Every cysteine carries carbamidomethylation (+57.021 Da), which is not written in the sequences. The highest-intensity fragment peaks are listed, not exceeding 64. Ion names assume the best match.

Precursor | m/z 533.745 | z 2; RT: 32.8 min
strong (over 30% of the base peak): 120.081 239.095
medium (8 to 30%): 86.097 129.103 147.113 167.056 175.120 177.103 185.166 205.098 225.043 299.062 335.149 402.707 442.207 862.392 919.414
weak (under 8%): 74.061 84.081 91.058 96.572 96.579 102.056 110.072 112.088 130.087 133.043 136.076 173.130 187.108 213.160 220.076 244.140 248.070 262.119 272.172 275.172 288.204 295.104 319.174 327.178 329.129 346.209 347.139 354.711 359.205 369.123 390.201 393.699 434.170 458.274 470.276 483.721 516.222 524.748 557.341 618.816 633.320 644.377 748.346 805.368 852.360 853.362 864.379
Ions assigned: y1 147.11, y3 275.17, y4 346.21, y7 633.32, y8 748.35, y9 805.37, y10 862.39, y11 919.41, b2 205.10, b3 262.12, b5 434.17, y1-H2O 129.10, y1-NH3 130.09, a2 177.10, immonium T 74.06, immonium K-NH3 84.08, immonium F 120.08
Suggested sequence: FGGGDDTAAGAK [very strong, 99%]
Monoisotopic mass: 1065.4727 Da | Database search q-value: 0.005 | Measured neutral mass: 1065.475 Da | Termini: one end was not made by the enzyme

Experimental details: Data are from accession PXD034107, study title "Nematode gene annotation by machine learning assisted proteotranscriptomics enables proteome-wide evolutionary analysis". The sample under study is from Caenorhabditis elegans. The sample was digested using trypsin. Tandem mass spectra were obtained on Q Exactive by means of HCD fragmentation.